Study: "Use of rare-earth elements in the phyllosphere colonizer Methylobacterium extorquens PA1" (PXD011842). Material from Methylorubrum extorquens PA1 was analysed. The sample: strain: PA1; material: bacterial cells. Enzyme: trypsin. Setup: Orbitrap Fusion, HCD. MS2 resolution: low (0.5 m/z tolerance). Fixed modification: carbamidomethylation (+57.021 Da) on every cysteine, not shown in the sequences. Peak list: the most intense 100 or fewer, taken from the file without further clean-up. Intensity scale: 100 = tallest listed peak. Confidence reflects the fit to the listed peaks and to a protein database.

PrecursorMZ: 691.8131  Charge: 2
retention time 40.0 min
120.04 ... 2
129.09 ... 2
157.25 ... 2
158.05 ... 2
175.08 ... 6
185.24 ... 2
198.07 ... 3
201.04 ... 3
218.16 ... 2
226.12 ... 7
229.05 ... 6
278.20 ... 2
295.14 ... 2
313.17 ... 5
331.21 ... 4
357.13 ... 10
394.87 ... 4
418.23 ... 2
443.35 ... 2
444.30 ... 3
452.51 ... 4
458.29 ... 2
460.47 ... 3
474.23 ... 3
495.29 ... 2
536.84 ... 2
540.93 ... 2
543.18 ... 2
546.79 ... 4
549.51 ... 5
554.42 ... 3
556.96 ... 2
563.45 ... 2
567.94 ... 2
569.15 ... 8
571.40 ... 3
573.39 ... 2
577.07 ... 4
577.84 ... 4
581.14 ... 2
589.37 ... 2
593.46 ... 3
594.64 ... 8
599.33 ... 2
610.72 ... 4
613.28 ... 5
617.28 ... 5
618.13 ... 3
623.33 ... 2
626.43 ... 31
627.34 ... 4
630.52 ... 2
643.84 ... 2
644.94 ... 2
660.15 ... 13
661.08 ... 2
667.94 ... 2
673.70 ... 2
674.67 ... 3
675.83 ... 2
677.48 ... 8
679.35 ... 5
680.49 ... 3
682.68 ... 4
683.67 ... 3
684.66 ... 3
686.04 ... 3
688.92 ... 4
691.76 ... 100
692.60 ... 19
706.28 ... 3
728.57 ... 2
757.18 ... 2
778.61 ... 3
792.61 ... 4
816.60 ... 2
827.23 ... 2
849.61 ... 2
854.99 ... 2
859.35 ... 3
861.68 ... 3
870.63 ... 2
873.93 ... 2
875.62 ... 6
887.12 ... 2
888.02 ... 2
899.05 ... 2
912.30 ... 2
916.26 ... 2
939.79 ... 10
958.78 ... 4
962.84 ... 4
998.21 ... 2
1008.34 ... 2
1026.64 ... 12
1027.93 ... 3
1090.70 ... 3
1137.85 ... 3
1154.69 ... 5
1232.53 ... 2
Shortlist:
* MPQSFDQAM(+15.99)GVR, probability 99%
Modified residues: oxidation on M9 | Calculated mass: 1381.6119 Da | Precursor error: -0.2 ppm | Intensity explained: 26% | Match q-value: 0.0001 | Precursor neutral mass: 1381.612 Da | Order taken from the database: A8-M9, G10-V11
Ions assigned: y(1)+ 175.08; y(3)+ 331.21; y(5)+ 549.51; y(6)+ 677.48; y(7)+ 792.61; y(8)+ 939.79; y(9)+ 1026.64; y(10)+ 1154.69; y(10)++ 577.84; y(11)++ 626.43; b(2)+ 229.05; b(3)+ 357.13; b(4)+ 444.30; b(6)+ 706.28; y(1)-H2O+ 157.25; y(4)-H2O+ 460.47; b(5)-H2O+ 573.39; b(7)-H2O+ 816.60; a(5)+ 563.45